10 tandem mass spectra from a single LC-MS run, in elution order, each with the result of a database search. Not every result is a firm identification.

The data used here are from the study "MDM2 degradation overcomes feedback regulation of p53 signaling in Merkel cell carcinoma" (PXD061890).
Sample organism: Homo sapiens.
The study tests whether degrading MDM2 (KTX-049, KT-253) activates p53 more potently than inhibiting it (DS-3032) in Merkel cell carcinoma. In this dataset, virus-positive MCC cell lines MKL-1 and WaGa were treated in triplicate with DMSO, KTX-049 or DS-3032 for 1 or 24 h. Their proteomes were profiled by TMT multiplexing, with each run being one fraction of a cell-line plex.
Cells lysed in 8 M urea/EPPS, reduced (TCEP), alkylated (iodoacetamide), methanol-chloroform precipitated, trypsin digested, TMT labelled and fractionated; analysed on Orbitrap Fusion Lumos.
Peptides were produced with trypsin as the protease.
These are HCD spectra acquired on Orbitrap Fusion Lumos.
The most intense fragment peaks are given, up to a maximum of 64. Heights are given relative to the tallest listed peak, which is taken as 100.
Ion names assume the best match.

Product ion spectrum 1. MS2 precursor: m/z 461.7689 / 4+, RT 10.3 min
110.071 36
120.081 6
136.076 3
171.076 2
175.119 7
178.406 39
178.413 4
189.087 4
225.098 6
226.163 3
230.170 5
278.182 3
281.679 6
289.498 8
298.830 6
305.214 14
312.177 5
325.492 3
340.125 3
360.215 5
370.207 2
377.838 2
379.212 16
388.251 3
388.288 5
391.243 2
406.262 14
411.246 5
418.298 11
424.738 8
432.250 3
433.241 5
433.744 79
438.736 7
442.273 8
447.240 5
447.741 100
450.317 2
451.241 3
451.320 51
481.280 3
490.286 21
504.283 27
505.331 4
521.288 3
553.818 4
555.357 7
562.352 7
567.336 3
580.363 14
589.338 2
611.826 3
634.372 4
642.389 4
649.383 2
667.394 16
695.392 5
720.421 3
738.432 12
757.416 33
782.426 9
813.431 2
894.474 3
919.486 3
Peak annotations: y1 +K(tmtpro) (451.320), y1 2+ (226.163), y2 +E (580.363), y3 +S (667.394), y4 +A (738.432), b1 +(tmtpro)-I (418.298), b2 +H (555.357), b2 2+ (278.182), b3 +S (642.389), b4 +D (757.416), b4 2+ (379.212), b5 +H (894.474), b5 2+ (447.741), b5 3+ (298.830), b6 2+ +L (504.283), b7 2+ +V (553.818), b8 2+ +A (589.338), y2-H2O (562.352), y2-H2O 2+ (281.679), y3-H2O (649.383), y4-H2O (720.421), b4-H2O 2+ (370.207), b5-H2O 2+ (438.736), int. HS (225.098), int. HSD (340.125), imm. H (110.071), tag ion (305.214)
Best hit: (tmtpro)-IHSDHLVASEK(tmtpro)
Match probability: 99%
PTMs: a TMTpro tag on the N-terminus and a TMTpro tag on K11 | Bond coverage: 10 of 10 | Protein match: Biogenesis of lysosome-related organelles complex 1 subunit 5 (BLOC1S5, Q8TDH9)

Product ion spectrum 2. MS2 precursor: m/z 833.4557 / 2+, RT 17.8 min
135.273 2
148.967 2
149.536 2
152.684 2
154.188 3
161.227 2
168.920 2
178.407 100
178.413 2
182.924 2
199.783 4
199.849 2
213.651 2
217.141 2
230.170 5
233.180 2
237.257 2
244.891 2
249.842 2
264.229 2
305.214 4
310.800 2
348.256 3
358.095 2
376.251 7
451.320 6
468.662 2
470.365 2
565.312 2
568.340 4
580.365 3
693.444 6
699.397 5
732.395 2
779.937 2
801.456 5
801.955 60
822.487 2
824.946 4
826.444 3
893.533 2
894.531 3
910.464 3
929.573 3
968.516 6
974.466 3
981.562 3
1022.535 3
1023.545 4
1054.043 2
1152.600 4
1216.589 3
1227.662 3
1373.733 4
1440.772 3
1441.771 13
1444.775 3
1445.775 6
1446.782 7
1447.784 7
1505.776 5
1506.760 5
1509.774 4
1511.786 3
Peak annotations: y1 +K(tmtpro) (451.320), y2 +E (580.365), y3 +L (693.444), y4 +E (822.487), y5 +A (893.533), b1 +(tmtpro)-A (376.251), a1 (348.256), p-CH4SO 2+ (801.456), p-NH3 2+ (824.946), tag ion (305.214), y5 isotope (894.531)
Best hit: (tmtpro)-AM(ox)YSAELEK(tmtpro)
Match probability: 90%
PTMs: a TMTpro tag on the N-terminus, oxidation on M2 and a TMTpro tag on K9 | Bond coverage: 6 of 8 | Protein match: Thyroid receptor-interacting protein 11 (TRIP11, Q15643)

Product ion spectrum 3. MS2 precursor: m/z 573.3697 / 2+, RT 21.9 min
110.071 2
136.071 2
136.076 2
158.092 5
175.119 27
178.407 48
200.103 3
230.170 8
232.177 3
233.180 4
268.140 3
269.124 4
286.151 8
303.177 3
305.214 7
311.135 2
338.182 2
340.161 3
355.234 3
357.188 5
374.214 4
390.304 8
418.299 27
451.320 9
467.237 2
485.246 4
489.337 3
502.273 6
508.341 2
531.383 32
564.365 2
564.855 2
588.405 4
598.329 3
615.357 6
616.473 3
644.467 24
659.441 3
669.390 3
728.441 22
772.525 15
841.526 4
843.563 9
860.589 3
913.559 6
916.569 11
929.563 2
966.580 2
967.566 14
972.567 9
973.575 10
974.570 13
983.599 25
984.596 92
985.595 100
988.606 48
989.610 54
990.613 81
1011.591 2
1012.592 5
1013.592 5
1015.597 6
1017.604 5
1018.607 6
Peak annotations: y1 +R (175.119), y2 +Q (303.177), y3 +A (374.214), y4 +Q (502.273), y5 +L (615.357), y6 +L (728.441), b1 +(tmtpro)-I (418.299), b2 +L (531.383), b3 +L (644.467), b4 +Q (772.525), b5 +A (843.563), y1-NH3 (158.092), y2-NH3 (286.151), y3-NH3 (357.188), y4-NH3 (485.246), y5-NH3 (598.329), a1 (390.304), a3 (616.473), p-H2O 2+ (564.365), p-NH3 2+ (564.855), int. LLQ (355.234), tag ion (305.214)
Best hit: (tmtpro)-ILLQAQR
Match probability: 50%
Other candidates: (tmtpro)-ILIQAQR (prob. 50%)

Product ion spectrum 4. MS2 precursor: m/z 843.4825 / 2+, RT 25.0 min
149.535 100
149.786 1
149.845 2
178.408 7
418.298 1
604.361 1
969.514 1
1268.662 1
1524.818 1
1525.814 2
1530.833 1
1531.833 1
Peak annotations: y7 (969.514), y10 +GEL (1268.662), b1 +(tmtpro)-L (418.298), b3 +GE (604.361)
Best hit: (tmtpro)-LGELGSSAESK(tmtpro)
Match probability: 90%
PTMs: a TMTpro tag on the N-terminus and a TMTpro tag on K11 | Bond coverage: 3 of 10 | Protein match: Microtubule cross-linking factor 1 (MTCL1, Q9Y4B5)

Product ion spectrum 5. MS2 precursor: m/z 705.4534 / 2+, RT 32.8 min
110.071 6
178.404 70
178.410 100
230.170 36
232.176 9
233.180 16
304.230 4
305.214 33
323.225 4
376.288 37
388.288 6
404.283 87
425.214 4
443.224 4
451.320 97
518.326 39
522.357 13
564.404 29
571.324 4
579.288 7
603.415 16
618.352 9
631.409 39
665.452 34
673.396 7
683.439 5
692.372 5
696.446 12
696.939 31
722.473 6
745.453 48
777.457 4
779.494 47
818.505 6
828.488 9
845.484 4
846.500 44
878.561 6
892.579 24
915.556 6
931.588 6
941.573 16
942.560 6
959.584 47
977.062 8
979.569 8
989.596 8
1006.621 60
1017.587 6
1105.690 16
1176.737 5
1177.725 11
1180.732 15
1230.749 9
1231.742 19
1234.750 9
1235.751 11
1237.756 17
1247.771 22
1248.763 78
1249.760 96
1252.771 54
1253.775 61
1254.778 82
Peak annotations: y1 +K(tmtpro) (451.320), y2 +I (564.404), y3 +T (665.452), y4 +N (779.494), y5 +L (892.579), y6 +N (1006.621), b1 +(tmtpro)-V (404.283), b2 +N (518.326), b3 +L (631.409), b4 +N (745.453), b5 +T (846.500), b6 +I (959.584), y6-NH3 (989.596), b5-H2O (828.488), b6-H2O (941.573), b6-NH3 (942.560), a1 (376.288), a3 (603.415), a5 (818.505), a6 (931.588), p-H2O 2+ (696.446), p-NH3 2+ (696.939), int. NLNT (443.224), tag ion (305.214)
Best hit: (tmtpro)-VNLNTIK(tmtpro)
Match probability: 99%
PTMs: a TMTpro tag on the N-terminus and a TMTpro tag on K7 | Bond coverage: 6 of 6 | Protein match: Suppressor of SWI4 1 homolog (PPAN, Q9NQ55)

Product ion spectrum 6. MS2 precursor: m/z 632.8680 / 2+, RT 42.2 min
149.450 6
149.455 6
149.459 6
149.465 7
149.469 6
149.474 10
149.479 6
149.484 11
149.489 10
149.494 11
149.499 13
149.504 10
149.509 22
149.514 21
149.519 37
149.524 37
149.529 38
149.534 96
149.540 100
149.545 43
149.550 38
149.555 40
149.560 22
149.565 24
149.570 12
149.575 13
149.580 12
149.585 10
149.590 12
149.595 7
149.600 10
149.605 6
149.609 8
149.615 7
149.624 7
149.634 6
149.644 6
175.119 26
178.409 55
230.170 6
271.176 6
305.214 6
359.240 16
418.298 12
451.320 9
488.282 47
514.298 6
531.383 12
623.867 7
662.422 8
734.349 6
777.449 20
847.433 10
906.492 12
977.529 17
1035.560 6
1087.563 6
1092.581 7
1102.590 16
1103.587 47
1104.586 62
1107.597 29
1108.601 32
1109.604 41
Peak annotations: y1 +R (175.119), y3 +AL (359.240), y4 +E (488.282), y6 +MD (734.349), y7 +I (847.433), b1 +(tmtpro)-L (418.298), b2 +I (531.383), b3 +M (662.422), b4 +D (777.449), b5 +E (906.492), b6 +A (977.529), y2-NH3 (271.176), p-H2O 2+ (623.867), tag ion (305.214)
Best hit: (tmtpro)-LIMDEALR
Match probability: 99%
PTMs: a TMTpro tag on the N-terminus | Bond coverage: 7 of 7 | Protein match: Kelch-like protein 25 (KLHL25, Q9H0H3)

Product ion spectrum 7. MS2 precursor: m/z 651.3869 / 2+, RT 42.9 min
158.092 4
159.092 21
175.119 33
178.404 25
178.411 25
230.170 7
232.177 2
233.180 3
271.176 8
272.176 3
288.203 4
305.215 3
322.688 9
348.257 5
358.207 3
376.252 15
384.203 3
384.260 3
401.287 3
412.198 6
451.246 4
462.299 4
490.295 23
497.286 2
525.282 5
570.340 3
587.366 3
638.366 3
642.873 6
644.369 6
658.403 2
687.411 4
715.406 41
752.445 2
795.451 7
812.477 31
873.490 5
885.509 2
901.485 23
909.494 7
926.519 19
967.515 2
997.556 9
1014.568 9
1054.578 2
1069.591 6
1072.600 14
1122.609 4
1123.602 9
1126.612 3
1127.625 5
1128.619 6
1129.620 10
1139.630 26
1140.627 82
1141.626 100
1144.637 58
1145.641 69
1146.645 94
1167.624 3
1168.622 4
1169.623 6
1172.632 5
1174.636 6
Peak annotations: y1 +R (175.119), y2 +L (288.203), y3 +I (401.287), y4 +W (587.366), y5 +A (658.403), y7 +PG (812.477), y8 +N (926.519), b1 +(tmtpro)-A (376.252), b2 +N (490.295), b4 +PG (644.369), b5 +A (715.406), b6 +W (901.485), b7 +I (1014.568), y1-NH3 (158.092), y2-NH3 (271.176), y3-NH3 (384.260), y4-NH3 (570.340), y7-NH3 (795.451), y8-NH3 (909.494), a1 (348.257), a2 (462.299), a5 (687.411), a6 (873.490), p-NH3 2+ (642.873), int. PGAW (412.198), int. PGAWI (525.282), int. PGAWIL (638.366), imm. W (159.092), tag ion (305.215)
Best hit: (tmtpro)-ANPGAWILR
Match probability: 99%
PTMs: a TMTpro tag on the N-terminus | Bond coverage: 7 of 8

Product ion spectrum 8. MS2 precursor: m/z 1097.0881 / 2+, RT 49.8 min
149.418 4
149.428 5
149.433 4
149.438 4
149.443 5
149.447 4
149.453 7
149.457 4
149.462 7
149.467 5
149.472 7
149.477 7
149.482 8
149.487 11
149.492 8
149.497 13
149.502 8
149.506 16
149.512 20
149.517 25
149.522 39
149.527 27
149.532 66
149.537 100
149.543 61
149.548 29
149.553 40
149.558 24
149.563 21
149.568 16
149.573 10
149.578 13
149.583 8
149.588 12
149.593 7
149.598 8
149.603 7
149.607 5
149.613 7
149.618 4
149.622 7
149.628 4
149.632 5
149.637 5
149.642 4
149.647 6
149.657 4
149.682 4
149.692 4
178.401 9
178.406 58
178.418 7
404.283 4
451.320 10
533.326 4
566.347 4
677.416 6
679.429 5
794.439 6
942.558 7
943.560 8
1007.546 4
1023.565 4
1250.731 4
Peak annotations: y1 +K(tmtpro) (451.320), y2 +D (566.347), y3 +L (679.429), y6 +TQD (1023.565), b1 +(tmtpro)-V (404.283), b2 +E (533.326), b4 +FN (794.439), b6 +VN (1007.546)
Best hit: (tmtpro)-VEFNVNYTQDLDK(tmtpro)
Match probability: 90%
PTMs: a TMTpro tag on the N-terminus and a TMTpro tag on K13 | Bond coverage: 8 of 12 | Protein match: NIF3-like protein 1 (NIF3L1, Q9GZT8)

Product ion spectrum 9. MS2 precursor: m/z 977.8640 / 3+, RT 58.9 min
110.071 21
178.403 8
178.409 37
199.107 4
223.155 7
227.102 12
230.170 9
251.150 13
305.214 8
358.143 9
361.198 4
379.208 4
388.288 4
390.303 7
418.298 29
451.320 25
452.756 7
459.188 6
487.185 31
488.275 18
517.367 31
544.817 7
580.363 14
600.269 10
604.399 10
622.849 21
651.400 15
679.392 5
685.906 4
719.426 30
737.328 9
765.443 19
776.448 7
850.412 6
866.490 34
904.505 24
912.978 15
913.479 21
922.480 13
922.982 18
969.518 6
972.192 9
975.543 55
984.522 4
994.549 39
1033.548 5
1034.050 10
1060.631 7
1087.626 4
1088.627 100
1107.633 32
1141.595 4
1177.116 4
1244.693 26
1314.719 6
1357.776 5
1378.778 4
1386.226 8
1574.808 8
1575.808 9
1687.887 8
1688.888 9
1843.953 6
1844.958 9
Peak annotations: y1 +K(tmtpro) (451.320), y2 +E (580.363), y3 +A (651.400), y4 +N (765.443), y5 +T (866.490), y6 +Q (994.549), y7 +L (1107.633), y8 +H (1244.693), y8 2+ (622.849), y9 +I (1357.776), y9 2+ (679.392), y13 (1843.953), y13 2+ (922.480), b1 +(tmtpro)-L (418.298), b2 +V (517.367), b3 +S (604.399), b4 +D (719.426), b5 +G (776.448), b6 +Q (904.505), b7 +A (975.543), b8 +L (1088.627), b10 +PE (1314.719), b12 +ME (1574.808), b13 +I (1687.887), b14 2+ +H (912.978), b15 2+ +L (969.518), b16 2+ +Q (1033.548), y13-H2O 2+ (913.479), a1 (390.303), a8 (1060.631), p-NH3 3+ (972.192), int. PE-CO (199.107), int. IH-CO (223.155), int. PE (227.102), int. IH (251.150), int. PEM (358.143), int. HLQ (379.208), int. PEME (487.185), int. PEMEI (600.269), int. PEMEIH (737.328), imm. H (110.071), tag ion (305.214), y13 2+ isotope (922.982), b16 2+ isotope (1034.050), b12 isotope (1575.808), b13 isotope (1688.888), y13 isotope (1844.958)
Best hit: (tmtpro)-LVSDGQALPEMEIHLQTNAEK(tmtpro)
Match probability: 99%
PTMs: a TMTpro tag on the N-terminus and a TMTpro tag on K21 | Bond coverage: 18 of 20 | Protein match: Heat shock protein 75 kDa, mitochondrial (TRAP1, Q12931)

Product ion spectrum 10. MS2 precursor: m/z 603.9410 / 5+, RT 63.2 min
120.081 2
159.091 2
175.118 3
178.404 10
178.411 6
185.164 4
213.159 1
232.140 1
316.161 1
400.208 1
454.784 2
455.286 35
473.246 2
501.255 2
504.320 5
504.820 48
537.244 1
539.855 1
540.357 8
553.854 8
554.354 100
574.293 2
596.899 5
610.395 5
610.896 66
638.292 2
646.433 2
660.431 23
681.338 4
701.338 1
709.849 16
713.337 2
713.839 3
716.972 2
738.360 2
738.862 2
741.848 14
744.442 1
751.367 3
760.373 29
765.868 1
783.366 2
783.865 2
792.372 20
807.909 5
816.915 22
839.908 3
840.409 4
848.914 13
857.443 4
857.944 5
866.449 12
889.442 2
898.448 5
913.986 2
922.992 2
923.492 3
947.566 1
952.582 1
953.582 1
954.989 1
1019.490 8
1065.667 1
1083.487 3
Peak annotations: y1 +R (175.118), y4 +NTM(ox) (537.244), y5 +T (638.292), y10 (1083.487), y12 2+ +WR (713.337), y13 2+ +G (741.848), y14 2+ +T (792.372), y15 2+ +L (848.914), y16 2+ +V (898.448), y17 2+ +I (954.989), b3 2+ +(tmtpro)-K(tmtpro)GD (455.286), b4 2+ +V (504.820), b5 2+ +V (554.354), b6 2+ +I (610.896), b7 2+ +V (660.431), b8 2+ +L (716.972), b16 3+ (744.442), y4-CH4SO (473.246), y5-CH4SO (574.293), y10-CH4SO (1019.490), y12-CH4SO 2+ (681.338), y13-CH4SO 2+ (709.849), y14-CH4SO 2+ (760.373), y14-H2O 2+ (783.366), y14-NH3 2+ (783.865), y15-CH4SO 2+ (816.915), y15-H2O 2+ (839.908), y16-CH4SO 2+ (866.449), y16-H2O 2+ (889.442), y17-CH4SO 2+ (922.992), int. VI-CO (185.164), int. VI (213.159), int. GWR (400.208), int. TGWR (501.255), imm. F (120.081), imm. W (159.091), y12 2+ isotope (713.839), y15-H2O 2+ isotope (840.409), y17-CH4SO 2+ isotope (923.492)
Best hit: (tmtpro)-K(tmtpro)GDVVIVLTGWRPGSGFTNTM(ox)R
Match probability: 99%
PTMs: a TMTpro tag on the N-terminus, a TMTpro tag on K1 and oxidation on M21 | Bond coverage: 13 of 21 | Protein match: Pyruvate kinase PKM (PKM, P14618)